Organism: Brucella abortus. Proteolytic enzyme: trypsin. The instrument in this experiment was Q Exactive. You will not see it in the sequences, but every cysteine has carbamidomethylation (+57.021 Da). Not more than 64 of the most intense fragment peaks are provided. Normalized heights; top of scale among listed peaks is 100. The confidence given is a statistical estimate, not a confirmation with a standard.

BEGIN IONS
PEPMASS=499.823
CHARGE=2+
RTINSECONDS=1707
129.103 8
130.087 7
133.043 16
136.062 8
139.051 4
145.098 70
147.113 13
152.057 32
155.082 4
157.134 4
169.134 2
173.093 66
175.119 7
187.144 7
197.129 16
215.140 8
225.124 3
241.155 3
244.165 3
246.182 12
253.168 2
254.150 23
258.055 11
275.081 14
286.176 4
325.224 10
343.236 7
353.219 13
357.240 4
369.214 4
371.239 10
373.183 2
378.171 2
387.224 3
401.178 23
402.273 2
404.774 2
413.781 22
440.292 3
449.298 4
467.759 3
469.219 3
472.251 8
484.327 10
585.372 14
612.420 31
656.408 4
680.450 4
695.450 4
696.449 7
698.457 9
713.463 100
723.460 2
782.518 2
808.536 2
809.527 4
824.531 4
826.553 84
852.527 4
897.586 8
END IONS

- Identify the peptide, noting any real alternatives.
  TALTIRPVK
Chance of being right: 99%

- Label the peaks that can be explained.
  y1+ 147.11
y2+ 246.18
y3+ 343.24
y5+ 612.42
y6+ 713.46
y6++ 357.24
y7+ 826.55
y7++ 413.78
y8+ 897.59
y8++ 449.30
b2+ 173.09
b3+ 286.18
b4+ 387.22
b6+ 656.41
b8+ 852.53
y1-H2O+ 129.10
y1-NH3+ 130.09
y3-H2O+ 325.22
y6-H2O+ 695.45
y6-NH3+ 696.45
y7-H2O+ 808.54
y7-NH3+ 809.53
y7-H2O++ 404.77
y8-H2O++ 440.29
b2-H2O+ 155.08
b4-H2O+ 369.21
a2+ 145.10
a8+ 824.53
PV-CO internal 169.13
LT-CO internal 187.14
PV internal 197.13
LT internal 215.14
TIR internal 371.24
LTIR internal 484.33